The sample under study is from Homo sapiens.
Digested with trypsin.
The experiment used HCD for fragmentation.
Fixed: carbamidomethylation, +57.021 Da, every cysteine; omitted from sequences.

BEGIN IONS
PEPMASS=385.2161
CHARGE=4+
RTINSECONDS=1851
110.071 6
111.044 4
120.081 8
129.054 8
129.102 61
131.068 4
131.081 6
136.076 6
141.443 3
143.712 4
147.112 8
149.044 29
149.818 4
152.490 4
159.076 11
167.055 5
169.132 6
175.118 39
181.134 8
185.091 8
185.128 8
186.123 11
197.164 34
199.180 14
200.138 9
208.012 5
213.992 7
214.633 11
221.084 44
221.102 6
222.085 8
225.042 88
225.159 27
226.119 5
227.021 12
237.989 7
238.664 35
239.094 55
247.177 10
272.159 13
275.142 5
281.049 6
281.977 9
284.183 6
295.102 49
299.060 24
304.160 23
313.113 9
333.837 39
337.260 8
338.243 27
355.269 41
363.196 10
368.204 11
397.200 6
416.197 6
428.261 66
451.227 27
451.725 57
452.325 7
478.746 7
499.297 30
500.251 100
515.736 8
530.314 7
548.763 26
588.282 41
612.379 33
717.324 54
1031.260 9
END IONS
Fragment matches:
175.118	y1 +R
304.160	y2 +E
451.227	y3 +F
226.119	y3++
588.282	y4 +H
717.324	y5 +E
451.725	y7++ +GK
500.251	y8++ +P
333.837	y8+++
355.269	b3 +KII
452.325	b4 +P
225.159	b2-NH3
337.260	b3-H2O
338.243	b3-NH3
169.132	b3-H2O++
110.071	imm. H
120.081	imm. F
Likeliest peptide: KIIPSPGKEHFER (99%)
PTMs: none
Elemental formula: C70H112N20O19
Calculated mass: 1536.8413 Da
From protein: Coiled-coil domain-containing protein 158 (CCDC158, Q5M9N0)
Residues: 66-78
Protein's organism: Homo sapiens